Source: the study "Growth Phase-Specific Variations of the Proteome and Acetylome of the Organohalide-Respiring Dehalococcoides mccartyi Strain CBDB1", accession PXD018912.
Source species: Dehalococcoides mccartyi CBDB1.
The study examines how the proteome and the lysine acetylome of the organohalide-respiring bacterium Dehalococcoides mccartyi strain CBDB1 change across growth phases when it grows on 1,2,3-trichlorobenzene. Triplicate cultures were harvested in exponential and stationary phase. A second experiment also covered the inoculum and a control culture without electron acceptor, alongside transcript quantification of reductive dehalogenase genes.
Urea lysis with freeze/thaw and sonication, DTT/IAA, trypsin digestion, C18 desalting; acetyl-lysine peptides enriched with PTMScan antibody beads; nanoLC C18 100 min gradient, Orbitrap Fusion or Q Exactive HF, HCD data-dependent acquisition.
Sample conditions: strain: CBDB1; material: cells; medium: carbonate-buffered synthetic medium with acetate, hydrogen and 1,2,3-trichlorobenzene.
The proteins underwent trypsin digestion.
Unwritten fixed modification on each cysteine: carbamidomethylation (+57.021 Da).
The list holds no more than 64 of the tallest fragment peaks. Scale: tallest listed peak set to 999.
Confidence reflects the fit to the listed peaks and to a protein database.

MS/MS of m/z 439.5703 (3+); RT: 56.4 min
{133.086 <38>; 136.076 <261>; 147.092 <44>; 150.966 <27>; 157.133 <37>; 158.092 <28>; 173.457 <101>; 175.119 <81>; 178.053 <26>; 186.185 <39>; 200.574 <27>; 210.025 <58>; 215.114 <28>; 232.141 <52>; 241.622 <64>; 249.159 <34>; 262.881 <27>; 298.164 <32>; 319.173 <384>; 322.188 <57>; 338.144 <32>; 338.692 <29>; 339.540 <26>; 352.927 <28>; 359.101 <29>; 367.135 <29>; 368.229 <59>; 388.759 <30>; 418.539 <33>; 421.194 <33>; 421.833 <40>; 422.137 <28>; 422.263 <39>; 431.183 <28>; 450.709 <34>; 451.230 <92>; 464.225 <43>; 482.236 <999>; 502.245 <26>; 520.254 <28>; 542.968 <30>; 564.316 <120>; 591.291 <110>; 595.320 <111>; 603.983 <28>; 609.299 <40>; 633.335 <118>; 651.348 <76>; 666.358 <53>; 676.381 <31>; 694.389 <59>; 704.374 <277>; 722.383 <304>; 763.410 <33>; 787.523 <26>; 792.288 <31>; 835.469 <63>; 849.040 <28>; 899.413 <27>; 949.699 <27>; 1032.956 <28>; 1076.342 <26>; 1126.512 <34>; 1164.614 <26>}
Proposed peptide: LAHELSAIYSGR
Probability: 99%
Formula: C58H93N17O18 | Monoisotopic mass: 1315.6884 Da | Explained intensity: 70% | Backbone bonds with an ion: 9 of 11 | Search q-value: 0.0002 | Protein: Ni/Fe hydrogenase large subunit (hupL, A0A916KLL3) | Species: Dehalococcoides mccartyi | Precursor neutral mass: 1315.689 Da
Annotated peaks: imm(Y) 136.076 | a2 157.133 | y1-17 158.092 | y1 175.119 | y2-17 215.114 | y2 232.141 | y4^2 241.622 | y5^2 298.164 | y3 319.173 | b3 322.188 | internal-AHE 338.144 | b4 451.230 | y4-18 464.225 | y4 482.236 | b5 564.316 | y5 595.320 | b6-18 633.335 | b6 651.348 | y6 666.358 | a7 694.389 | b7-18 704.374 | b7 722.383 | b8 835.469